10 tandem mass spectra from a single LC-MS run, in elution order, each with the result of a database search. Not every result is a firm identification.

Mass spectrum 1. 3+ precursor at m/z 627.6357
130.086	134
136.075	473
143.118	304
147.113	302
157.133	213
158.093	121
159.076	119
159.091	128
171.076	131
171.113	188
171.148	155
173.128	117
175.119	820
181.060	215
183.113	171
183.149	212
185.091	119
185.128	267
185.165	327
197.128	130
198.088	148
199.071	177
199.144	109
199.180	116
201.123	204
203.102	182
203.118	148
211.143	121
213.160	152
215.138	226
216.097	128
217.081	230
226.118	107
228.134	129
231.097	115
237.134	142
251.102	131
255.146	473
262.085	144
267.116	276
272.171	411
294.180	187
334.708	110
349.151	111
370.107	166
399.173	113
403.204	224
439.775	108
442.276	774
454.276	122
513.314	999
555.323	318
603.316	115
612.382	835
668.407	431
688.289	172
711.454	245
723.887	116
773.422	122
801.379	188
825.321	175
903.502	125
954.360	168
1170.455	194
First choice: [Carbamidomethyl]-GQDHC[Carbamidomethyl]GIESEVVAGIPR
ID confidence: 60%
Could also be: GQDH[Carbamidomethyl]C[Carbamidomethyl]GIESEVVAGIPR (10%)
The peaks do not settle the modification site.
Annotated peaks, assuming the first: 513.314 -> y5, 612.382 -> y6, 175.119 -> y1, 442.276 -> y4, 255.146 -> y2-NH3, 272.171 -> y2, 711.454 -> y7, 1170.455 -> b10, 825.321 -> b7, 228.134 -> internal VAG, 158.093 -> y1-NH3

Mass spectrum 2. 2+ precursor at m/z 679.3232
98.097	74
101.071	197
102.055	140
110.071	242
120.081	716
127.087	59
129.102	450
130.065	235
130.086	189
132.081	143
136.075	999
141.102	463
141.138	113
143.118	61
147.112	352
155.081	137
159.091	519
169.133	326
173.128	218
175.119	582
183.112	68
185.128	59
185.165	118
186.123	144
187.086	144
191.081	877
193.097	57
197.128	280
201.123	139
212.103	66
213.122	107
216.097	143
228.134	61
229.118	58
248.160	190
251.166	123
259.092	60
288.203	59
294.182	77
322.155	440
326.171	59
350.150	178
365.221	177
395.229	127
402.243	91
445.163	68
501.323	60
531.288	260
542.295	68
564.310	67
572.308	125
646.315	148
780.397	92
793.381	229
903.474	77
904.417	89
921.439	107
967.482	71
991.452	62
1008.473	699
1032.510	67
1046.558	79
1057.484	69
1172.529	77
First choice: K[Carbamidomethyl]DAEEWFFTK
ID confidence: 40%
Could also be: [Carbamidomethyl]-KDAEEWFFTK (35%)
The peaks do not settle the modification site.
Annotated peaks, assuming the first: 120.081 -> imm. F, 159.091 -> imm. W, 129.102 -> y1-H2O, 147.112 -> y1, 248.160 -> y2, 130.086 -> y1-NH3, 102.055 -> imm. E, 395.229 -> y3, 1172.529 -> y9, 1057.484 -> y8, 542.295 -> y4

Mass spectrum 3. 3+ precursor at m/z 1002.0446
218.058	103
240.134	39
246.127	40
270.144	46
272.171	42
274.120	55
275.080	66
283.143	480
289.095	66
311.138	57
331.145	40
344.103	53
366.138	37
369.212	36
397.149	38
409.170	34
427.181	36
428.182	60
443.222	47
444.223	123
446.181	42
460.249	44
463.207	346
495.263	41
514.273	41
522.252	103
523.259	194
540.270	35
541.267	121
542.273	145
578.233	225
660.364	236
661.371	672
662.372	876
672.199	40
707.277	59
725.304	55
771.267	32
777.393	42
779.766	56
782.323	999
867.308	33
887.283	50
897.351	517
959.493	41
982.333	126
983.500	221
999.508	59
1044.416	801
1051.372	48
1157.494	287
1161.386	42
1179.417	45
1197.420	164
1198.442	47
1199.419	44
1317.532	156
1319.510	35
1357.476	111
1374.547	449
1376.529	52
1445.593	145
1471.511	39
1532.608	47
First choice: YFSDGHC[Carbamidomethyl]DSQC[Carbamidomethyl]NSAGC[Carbamidomethyl]LFDGFDC[Carbamidomethyl]QR isolated at M+1
ID confidence: 99%
Mods: carbamidomethylation on C7, carbamidomethylation on C11, carbamidomethylation on C16 and carbamidomethylation on C23
Elemental formula: C122H171N37O45S4
Share of listed intensity explained: 58%
Annotated peaks: 782.323 -> y6, 1044.416 -> y8, 897.351 -> y7, 283.143 -> a2, 1374.547 -> y11, 463.207 -> y3, 1157.494 -> y9, 578.233 -> y4, 1197.420 -> b10, 1317.532 -> y10, 1445.593 -> y12, 982.333 -> b8, 218.058 -> internal GC[Carbamidomethyl], 289.095 -> internal QC[Carbamidomethyl], 275.080 -> internal C[Carbamidomethyl]N, 707.277 -> b6, 311.138 -> b2, 779.766 -> b13 2+, 725.304 -> y5, 274.120 -> internal C[Carbamidomethyl]L, 1532.608 -> y13, 1179.417 -> b10-H2O, 446.181 -> y3-NH3, 331.145 -> internal GC[Carbamidomethyl]L, 246.127 -> internal C[Carbamidomethyl]L-CO, 1471.511 -> b12, 867.308 -> b7

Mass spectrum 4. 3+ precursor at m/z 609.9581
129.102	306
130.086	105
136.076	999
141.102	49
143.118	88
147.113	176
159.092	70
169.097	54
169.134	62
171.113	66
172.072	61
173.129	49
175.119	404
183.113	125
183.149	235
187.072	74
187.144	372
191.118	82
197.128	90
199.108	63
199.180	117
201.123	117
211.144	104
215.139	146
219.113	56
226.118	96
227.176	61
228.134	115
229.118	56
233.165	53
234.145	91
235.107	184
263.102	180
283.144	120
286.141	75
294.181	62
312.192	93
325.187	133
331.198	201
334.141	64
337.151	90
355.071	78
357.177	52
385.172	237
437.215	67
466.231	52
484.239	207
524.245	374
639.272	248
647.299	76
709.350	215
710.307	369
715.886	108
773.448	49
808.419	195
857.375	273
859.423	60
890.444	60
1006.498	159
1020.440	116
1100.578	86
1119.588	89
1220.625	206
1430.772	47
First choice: [Carbamidomethyl]-APVPTGEVYFADSFDR
ID confidence: 70%
Annotated peaks: 136.076 -> imm. Y, 175.119 -> y1, 524.245 -> y4, 710.307 -> y6, 857.375 -> y7, 639.272 -> y5, 385.172 -> internal PTGE, 709.350 -> b7, 484.239 -> internal PTGEV, 808.419 -> b8, 325.187 -> b3, 1020.440 -> y8, 226.118 -> b2, 647.299 -> internal PTGEVY, 286.141 -> internal GEV, 437.215 -> y3, 334.141 -> internal FAD, 294.181 -> internal PVP, 219.113 -> y3 2+

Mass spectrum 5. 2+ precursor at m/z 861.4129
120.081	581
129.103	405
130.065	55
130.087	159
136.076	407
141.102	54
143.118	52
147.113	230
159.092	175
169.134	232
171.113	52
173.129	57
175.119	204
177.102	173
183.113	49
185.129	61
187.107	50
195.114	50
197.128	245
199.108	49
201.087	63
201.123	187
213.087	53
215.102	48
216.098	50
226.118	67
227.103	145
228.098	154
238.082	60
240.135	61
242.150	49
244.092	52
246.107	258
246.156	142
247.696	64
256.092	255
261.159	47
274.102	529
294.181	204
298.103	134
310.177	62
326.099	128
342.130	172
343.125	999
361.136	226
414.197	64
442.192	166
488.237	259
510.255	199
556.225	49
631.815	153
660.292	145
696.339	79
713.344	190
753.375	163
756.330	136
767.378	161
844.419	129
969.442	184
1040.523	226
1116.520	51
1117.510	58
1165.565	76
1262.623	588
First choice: [Carbamidomethyl]-SESVPPVTDWAWYK
ID confidence: 70%
Annotated peaks: 343.125 -> b3-H2O, 1262.623 -> y10, 274.102 -> b2, 136.076 -> imm. Y, 129.103 -> y1-H2O, 246.107 -> a2, 256.092 -> b2-H2O, 197.128 -> internal VP, 169.134 -> internal VP-CO, 147.113 -> y1, 361.136 -> b3, 294.181 -> internal VPP, 510.255 -> internal PPVTD, 201.123 -> internal VT, 969.442 -> b9, 159.092 -> imm. W, 442.192 -> b4-H2O, 753.375 -> b7, 130.087 -> y1-NH3, 631.815 -> y10 2+, 696.339 -> internal PPVTDW, 1165.565 -> y9, 310.177 -> y2, 173.129 -> internal VT-CO, 187.107 -> internal SV, 195.114 -> internal PP, 183.113 -> internal VT-H2O

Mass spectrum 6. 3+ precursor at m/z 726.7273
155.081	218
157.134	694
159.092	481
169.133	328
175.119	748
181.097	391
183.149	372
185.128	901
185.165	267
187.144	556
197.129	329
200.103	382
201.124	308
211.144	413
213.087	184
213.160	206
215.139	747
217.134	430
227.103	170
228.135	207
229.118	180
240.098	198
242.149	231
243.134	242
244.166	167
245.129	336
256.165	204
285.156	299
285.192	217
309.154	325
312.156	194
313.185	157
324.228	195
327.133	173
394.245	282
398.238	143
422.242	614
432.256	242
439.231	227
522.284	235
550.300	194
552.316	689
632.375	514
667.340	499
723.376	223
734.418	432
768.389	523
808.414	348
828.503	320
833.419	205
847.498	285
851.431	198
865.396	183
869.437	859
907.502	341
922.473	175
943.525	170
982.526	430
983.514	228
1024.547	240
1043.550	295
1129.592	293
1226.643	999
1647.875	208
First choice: IAAGLPM[Carbamidomethyl]AGIPFLTTDLTYR
ID confidence: 30%
Could also be: [Carbamidomethyl]-IAAGLPMAGIPFLTTDLTYR (5%)
The peaks do not settle the modification site.
Annotated peaks, assuming the first: 1226.643 -> y10, 185.128 -> b2, 869.437 -> y7, 175.119 -> y1, 157.134 -> a2, 552.316 -> y4, 768.389 -> y6, 667.340 -> y5, 982.526 -> y8, 200.103 -> internal AAG, 1129.592 -> y9, 242.149 -> internal AGL, 439.231 -> y3, 285.192 -> a4, 256.165 -> b3, 851.431 -> y7-H2O, 313.185 -> b4

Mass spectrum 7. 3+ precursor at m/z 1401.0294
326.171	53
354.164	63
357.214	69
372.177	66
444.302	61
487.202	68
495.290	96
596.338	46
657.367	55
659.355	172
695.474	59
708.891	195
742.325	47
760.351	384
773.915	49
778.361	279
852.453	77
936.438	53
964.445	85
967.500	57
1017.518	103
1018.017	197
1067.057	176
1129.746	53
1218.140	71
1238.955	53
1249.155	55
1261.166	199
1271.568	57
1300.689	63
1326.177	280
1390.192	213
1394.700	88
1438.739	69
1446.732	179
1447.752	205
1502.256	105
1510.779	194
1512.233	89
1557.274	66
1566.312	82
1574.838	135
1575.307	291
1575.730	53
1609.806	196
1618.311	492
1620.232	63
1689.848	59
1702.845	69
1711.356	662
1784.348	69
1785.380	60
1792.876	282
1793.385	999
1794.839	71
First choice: EELDKYWSQQIEESTTVVTTQSAEVGAAETTLTELRR isolated at M+2
ID confidence: 90%
Mods: none
Elemental formula: C179H288N48O68
Share of listed intensity explained: 75%
Annotated peaks: 1793.385 -> y32 2+ 13C, 1711.356 -> y31 2+, 1618.311 -> y30 2+, 760.351 -> b6-H2O, 1792.876 -> y32 2+, 778.361 -> b6, 1390.192 -> y26 2+, 1261.166 -> y24 2+, 1018.017 -> y19 2+ 13C, 1609.806 -> y30-NH3 2+, 708.891 -> y13 2+, 1510.779 -> y28 2+, 1446.732 -> y27 2+, 1067.057 -> y20 2+, 659.355 -> y12 2+, 1502.256 -> y28-NH3 2+, 1017.518 -> y19 2+, 495.290 -> y8 2+, 1394.700 -> parent-NH3 3+, 964.445 -> b7, 1566.312 -> y29-NH3 2+, 852.453 -> y16 2+, 357.214 -> internal LDK, 1784.348 -> y32-NH3 2+, 1702.845 -> y31-NH3 2+, 487.202 -> b4, 372.177 -> b3, 1300.689 -> y12-NH3, 354.164 -> b3-H2O, 444.302 -> y3, 657.367 -> y5-NH3, 936.438 -> a7

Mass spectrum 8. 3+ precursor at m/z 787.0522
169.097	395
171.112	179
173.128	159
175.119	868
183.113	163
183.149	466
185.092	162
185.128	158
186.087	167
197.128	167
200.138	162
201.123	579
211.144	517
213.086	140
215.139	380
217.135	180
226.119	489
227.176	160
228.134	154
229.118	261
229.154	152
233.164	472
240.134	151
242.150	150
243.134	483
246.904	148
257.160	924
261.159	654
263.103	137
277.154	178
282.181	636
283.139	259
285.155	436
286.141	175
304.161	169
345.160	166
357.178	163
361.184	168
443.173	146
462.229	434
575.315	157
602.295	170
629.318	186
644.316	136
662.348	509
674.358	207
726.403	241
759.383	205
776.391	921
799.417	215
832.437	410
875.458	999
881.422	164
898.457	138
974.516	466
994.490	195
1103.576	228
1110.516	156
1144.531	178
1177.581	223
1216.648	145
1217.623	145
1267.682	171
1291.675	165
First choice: N[Deamidated]GLAC[Carbamidomethyl]LAC[Carbamidomethyl]GPQLEVVNSITGER
ID confidence: 75%
Annotated peaks: 875.458 -> y8, 776.391 -> y7, 175.119 -> y1, 662.348 -> y6, 974.516 -> y9, 462.229 -> y4, 283.139 -> internal GPQ, 1103.576 -> y10, 286.141 -> b3, 304.161 -> y2, 361.184 -> y3, 345.160 -> internal LAC[Carbamidomethyl], 357.178 -> b4, 575.315 -> y5, 242.150 -> internal GLA, 443.173 -> internal C[Carbamidomethyl]GPQ, 1216.648 -> y11

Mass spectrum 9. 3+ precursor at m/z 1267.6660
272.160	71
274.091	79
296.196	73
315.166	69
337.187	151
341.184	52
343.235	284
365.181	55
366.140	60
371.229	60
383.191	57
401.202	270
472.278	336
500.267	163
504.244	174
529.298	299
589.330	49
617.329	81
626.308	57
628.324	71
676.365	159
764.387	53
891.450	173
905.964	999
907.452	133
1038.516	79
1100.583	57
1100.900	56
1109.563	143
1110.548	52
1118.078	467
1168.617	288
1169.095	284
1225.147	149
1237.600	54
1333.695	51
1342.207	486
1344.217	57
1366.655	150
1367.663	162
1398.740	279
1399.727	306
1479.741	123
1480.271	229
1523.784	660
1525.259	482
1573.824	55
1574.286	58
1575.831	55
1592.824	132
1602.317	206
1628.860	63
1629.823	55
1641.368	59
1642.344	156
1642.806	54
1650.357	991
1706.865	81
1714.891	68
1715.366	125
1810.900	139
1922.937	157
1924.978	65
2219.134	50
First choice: VTGLEPGVSYIFSLTPVLDGVRGPEASVTQTPVC[Carbamidomethyl]PR isolated at M+2
ID confidence: 90%
Mods: carbamidomethylation on C34
Elemental formula: C169H272N44O53S
Share of listed intensity explained: 59%
Annotated peaks: 905.964 -> y17 2+, 1650.357 -> y31 2+, 1523.784 -> y28 2+, 1342.207 -> y25 2+, 1118.078 -> y21 2+, 472.278 -> a5, 1168.617 -> y22 2+, 343.235 -> a4, 1398.740 -> y26 2+, 401.202 -> internal TGLE, 1480.271 -> y27 2+, 504.244 -> internal PGVSY, 500.267 -> b5, 1225.147 -> y23 2+, 1109.563 -> y21-NH3 2+, 1592.824 -> y30-H2O 2+, 617.329 -> internal PGVSYI, 628.324 -> y5, 272.160 -> internal TGL, 1714.891 -> y32 2+, 371.229 -> b4, 1641.368 -> y31-H2O 2+, 383.191 -> internal EPGV, 341.184 -> internal PGVS, 1333.695 -> y25-NH3 2+

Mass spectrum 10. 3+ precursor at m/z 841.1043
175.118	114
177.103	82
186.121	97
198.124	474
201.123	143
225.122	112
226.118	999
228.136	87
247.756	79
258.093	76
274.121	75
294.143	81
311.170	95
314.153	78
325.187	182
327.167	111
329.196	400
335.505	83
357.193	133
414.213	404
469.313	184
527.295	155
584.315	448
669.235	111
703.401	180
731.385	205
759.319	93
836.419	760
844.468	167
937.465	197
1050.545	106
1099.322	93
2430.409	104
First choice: [Carbamidomethyl]-IWGLGFLPQVSTDLTPQTFSEK
ID confidence: 40%
Annotated peaks: 226.118 -> internal PQ, 836.419 -> y7, 198.124 -> internal PQ-CO, 584.315 -> b5, 414.213 -> b3, 329.196 -> a2, 731.385 -> b6, 937.465 -> y8, 325.187 -> internal PQV, 844.468 -> b7, 527.295 -> b4, 357.193 -> b2, 327.167 -> internal TPQ, 1050.545 -> y9, 228.136 -> internal QV

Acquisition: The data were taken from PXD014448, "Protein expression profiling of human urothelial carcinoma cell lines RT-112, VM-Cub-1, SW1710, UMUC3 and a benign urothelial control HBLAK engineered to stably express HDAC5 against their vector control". Material from Homo sapiens was analysed. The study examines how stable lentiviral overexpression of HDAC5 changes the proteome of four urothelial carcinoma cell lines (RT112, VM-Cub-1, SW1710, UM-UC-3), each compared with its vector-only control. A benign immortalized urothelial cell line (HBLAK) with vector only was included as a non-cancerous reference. Recorded for this sample: strain: HBLAK; material: cultured cells; genotype: empty vector control; health: benign urothelial; medium: CnT-Prime epithelial culture medium. Digestion: trypsin. The mass spectrometer used was Q Exactive, with HCD as the fragmentation method.